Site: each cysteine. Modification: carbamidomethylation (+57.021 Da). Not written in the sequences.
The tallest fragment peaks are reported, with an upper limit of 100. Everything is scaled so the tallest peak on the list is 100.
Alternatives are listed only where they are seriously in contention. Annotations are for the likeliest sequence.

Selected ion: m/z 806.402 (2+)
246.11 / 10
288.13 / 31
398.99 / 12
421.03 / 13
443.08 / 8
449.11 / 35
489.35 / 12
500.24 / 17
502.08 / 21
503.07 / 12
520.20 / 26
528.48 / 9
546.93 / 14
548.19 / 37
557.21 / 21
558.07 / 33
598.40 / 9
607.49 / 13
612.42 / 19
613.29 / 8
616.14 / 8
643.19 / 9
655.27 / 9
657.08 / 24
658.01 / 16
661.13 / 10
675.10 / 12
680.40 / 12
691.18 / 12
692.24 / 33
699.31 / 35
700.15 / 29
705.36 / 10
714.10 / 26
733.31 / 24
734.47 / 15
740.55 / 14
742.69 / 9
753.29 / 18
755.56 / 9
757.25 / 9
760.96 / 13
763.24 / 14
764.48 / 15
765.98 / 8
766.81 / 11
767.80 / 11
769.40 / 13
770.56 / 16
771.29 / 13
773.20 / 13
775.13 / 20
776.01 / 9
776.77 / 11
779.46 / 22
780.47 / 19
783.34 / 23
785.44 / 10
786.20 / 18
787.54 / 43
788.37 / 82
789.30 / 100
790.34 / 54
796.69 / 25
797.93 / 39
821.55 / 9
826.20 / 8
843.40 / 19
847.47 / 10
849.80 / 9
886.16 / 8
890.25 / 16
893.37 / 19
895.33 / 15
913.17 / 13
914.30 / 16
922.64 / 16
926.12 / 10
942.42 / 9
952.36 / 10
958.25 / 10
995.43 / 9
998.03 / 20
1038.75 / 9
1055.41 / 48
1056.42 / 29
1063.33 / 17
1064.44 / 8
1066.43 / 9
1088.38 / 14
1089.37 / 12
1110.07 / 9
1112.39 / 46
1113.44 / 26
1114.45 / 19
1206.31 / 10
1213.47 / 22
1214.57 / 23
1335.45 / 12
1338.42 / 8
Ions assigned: 246.11 is y2, 489.35 is y4, 699.31 is y6, 786.20 is y7, 843.40 is y8, 958.25 is y9, 1055.41 is y10, 1112.39 is y11, 1213.47 is y12, 398.99 is b4, 500.24 is b5, 557.21 is b6, 895.33 is b10-H2O, 1056.42 is y10 isotope, 1113.44 is y11 isotope
Call: AIDVTGPN(+0.98)GSPIQDAR 98%
PTMs: deamidation on N8 | Elemental formula: C67H110N20O26 | Share of listed intensity explained: 18% | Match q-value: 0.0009 | Measured neutral mass: 1610.789 Da | Stretches of unproven order: A1-V4, P11-I12, Q13-D14, A15-R16

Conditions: Peptides were produced with trypsin as the protease. Dissociation method: CID. Fragment masses are of low resolution, good to about 0.5 m/z.